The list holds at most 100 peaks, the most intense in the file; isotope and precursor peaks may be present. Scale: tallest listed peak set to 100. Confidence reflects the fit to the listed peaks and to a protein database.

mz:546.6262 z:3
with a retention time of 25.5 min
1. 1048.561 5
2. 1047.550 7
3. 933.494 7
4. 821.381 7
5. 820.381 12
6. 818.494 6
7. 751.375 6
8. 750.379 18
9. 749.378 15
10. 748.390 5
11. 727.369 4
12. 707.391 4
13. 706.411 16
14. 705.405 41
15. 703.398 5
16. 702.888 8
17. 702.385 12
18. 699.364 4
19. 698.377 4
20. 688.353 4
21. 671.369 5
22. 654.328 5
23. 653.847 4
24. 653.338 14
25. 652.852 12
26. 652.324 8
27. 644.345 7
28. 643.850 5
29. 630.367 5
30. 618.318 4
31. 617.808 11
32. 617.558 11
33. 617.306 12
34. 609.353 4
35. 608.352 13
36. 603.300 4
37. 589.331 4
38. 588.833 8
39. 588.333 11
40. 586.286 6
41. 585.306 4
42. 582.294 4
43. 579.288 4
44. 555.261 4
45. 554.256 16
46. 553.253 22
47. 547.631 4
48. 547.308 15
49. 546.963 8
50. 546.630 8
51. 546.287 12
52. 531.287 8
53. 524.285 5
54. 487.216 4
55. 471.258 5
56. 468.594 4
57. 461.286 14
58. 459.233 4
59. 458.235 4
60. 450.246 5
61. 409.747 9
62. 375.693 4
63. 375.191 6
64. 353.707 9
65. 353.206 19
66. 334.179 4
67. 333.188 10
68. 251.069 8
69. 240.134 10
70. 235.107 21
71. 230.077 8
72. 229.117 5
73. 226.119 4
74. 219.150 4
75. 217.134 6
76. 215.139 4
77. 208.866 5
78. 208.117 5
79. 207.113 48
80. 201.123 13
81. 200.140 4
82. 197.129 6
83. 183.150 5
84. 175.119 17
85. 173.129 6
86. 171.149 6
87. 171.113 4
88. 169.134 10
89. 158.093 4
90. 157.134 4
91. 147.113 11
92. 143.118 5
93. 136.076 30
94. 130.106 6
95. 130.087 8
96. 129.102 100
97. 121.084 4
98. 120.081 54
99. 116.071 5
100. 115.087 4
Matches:
1) SFVEKNDLPFKTGR: 0.99
PTMs: none
Molecular formula: C74H116N20O22
Calculated monoisotopic mass: 1636.8573 Da
Precursor mass error: -0.3 ppm
Explained intensity: 48%
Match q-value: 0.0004
Observed mass: 1636.857 Da
Assignments:
F immonium 120.081
F immonium isotope 121.084
y1-NH3 158.093
y1 175.119
internal VE-CO 201.123
a2 207.113
a2 isotope 208.117
internal VE 229.117
internal ND 230.077
b2 235.107
y3 333.188
b3 334.179
y6++ 353.206
y6++ isotope 353.707
y7++ 409.747
b8-H2O++ 458.235
y4 461.286
y12+++ 468.594
internal VEKN 471.258
internal EKND 487.216
y9++ 524.285
precursor+++ 546.630
precursor+++ isotope 546.963
y10++ 588.333
y10++ isotope 588.833
y10++ 2nd isotope 589.331
y5 608.352
y5 isotope 609.353
y11-H2O++ 643.850
b11-H2O++ 644.345
y11++ 652.852
b11++ 653.338
y12++ 702.385
y12++ isotope 702.888
y6 705.405
y6 isotope 706.411
y7 818.494
b7 820.381
b7 isotope 821.381
y9 1047.550
y9 isotope 1048.561

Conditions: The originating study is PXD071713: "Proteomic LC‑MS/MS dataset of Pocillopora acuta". Species of origin: Pocillopora acuta. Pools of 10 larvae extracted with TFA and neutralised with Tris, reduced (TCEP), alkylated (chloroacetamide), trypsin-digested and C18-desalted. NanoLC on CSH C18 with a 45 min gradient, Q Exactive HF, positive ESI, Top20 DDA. Experimental condition: material: whole larvae (pool of 10); time: planula larva. Proteins were proteolysed with trypsin. The mass spectrometer used was Q Exactive HF, with HCD as the fragmentation method.